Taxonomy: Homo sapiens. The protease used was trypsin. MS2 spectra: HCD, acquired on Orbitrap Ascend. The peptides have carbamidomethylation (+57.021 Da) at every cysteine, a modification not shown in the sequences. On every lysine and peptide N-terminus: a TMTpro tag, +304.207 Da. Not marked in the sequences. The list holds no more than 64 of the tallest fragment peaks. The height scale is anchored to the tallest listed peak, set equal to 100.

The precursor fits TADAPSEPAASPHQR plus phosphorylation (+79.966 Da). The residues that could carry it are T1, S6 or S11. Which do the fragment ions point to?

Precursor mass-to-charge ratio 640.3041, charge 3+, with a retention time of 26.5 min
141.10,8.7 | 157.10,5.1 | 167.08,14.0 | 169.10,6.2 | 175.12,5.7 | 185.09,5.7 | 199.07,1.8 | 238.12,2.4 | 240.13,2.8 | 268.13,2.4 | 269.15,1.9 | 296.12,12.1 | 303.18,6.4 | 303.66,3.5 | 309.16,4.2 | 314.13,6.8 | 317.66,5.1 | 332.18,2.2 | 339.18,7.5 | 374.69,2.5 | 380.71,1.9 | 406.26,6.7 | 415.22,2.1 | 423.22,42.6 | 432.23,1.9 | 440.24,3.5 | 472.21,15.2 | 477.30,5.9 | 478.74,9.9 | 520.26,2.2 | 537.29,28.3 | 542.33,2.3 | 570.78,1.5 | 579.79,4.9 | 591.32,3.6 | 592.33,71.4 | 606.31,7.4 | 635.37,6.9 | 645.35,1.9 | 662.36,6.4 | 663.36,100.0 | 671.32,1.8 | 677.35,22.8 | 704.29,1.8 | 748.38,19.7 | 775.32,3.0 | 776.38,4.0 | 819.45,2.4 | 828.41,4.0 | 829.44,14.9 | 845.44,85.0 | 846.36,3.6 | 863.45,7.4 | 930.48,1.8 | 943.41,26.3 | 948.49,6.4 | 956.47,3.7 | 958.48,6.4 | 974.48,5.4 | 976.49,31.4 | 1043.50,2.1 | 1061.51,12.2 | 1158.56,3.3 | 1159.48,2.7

So it is S11: TADAPSEPAAS[+79.9663]PHQR. The observation of y8^2 at 472.21, y8 at 943.41 and b7 at 976.49 is consistent with S11 and inconsistent with S6. Ion(s) b3 at 592.33, b4 at 663.36 and b7 at 976.49: match for S11, no match for T1.

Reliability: 0.99
Annotated peaks:
b4 663.36
y8-H3PO4 845.44
b3 592.33
y8-H3PO4^2 423.22
b7 976.49
y4 537.29
y8 943.41
y6-H3PO4 677.35
y7-H3PO4 748.38
y8^2 472.21
b6-H2O 829.44
internal-PS-H2O 167.08
y10-H3PO4 1061.51
internal-PSE-H2O 296.12
internal-AP-CO 141.10
y6-H3PO4^2 339.18
y5-H3PO4 606.31
a4 635.37
internal-PSE 314.13
b1 406.26
y2 303.18
a7 948.49
b7-H2O 958.48
internal-AP 169.10
b2 477.30
internal-PS 185.09
y1 175.12
y9-H3PO4 974.48
internal-PS-CO 157.10
y11-H3PO4^2 579.79
y7 846.36
y3 440.24
y5-H3PO4^2 303.66
y11-H3PO4 1158.56
y6 775.32
internal-PAA 240.13
y10 1159.48
y7-H3PO4^2 374.69
y4-NH3 520.26
y4^2 269.15
b4-H2O 645.35
y5 704.29